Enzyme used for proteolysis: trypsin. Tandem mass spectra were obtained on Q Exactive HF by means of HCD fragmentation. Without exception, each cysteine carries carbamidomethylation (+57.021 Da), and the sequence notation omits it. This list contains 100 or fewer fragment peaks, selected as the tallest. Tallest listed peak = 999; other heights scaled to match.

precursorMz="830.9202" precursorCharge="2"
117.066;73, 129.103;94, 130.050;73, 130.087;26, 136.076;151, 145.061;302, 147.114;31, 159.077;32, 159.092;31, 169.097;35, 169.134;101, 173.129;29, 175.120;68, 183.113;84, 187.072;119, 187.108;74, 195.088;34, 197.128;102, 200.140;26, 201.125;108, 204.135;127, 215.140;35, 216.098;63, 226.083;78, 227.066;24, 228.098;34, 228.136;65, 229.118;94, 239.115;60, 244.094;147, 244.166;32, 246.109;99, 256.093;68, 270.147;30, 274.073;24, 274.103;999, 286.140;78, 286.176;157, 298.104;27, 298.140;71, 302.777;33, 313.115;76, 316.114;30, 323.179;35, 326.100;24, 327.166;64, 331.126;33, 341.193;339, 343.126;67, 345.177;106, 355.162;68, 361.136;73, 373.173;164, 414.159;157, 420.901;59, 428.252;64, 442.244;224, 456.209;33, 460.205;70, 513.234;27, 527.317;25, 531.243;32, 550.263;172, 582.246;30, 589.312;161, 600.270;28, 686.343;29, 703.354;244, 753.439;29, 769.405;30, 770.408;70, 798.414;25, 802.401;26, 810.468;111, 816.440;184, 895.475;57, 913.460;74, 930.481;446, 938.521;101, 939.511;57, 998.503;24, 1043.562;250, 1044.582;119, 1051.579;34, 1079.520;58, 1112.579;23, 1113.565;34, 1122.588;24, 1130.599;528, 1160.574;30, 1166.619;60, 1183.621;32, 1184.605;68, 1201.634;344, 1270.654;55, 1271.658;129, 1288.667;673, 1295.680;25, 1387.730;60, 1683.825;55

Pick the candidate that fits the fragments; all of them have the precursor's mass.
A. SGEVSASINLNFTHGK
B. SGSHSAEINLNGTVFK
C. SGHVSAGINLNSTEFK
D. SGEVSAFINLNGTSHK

The answer is A. The counts of b and y ions that match are 18 for A, 2 for B, 3 for C and 10 for D.

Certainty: 0.99
Peak annotations: 147.114 -> y1 +K | 204.135 -> y2 +G | 341.193 -> y3 +H | 442.244 -> y4 +T | 589.312 -> y5 +F | 703.354 -> y6 +N | 816.440 -> y7 +L | 930.481 -> y8 +N | 1043.562 -> y9 +I | 1130.599 -> y10 +S | 1201.634 -> y11 +A | 1288.667 -> y12 +S | 1387.730 -> y13 +V | 145.061 -> b2 +SG | 274.103 -> b3 +E | 373.173 -> b4 +V | 460.205 -> b5 +S | 531.243 -> b6 +A | 129.103 -> y1-18 | 130.087 -> y1-17 | 187.108 -> y2-17 | 913.460 -> y8-17 | 1112.579 -> y10-18 | 1113.565 -> y10-17 | 1183.621 -> y11-18 | 1184.605 -> y11-17 | 1270.654 -> y12-18 | 256.093 -> b3-18 | 355.162 -> b4-18 | 513.234 -> b6-18 | 600.270 -> b7-18 | 117.066 -> a2 | 246.109 -> a3 | 345.177 -> a4 | 159.077 -> int. SA | 173.129 -> int. SI-28 | 183.113 -> int. SI-18 | 187.072 -> int. GE | 195.088 -> int. HG | 200.140 -> int. IN-28 | 201.125 -> int. SI | 228.136 -> int. IN | 229.118 -> int. EV | 239.115 -> int. TH | 286.140 -> int. GEV | 428.252 -> int. SINL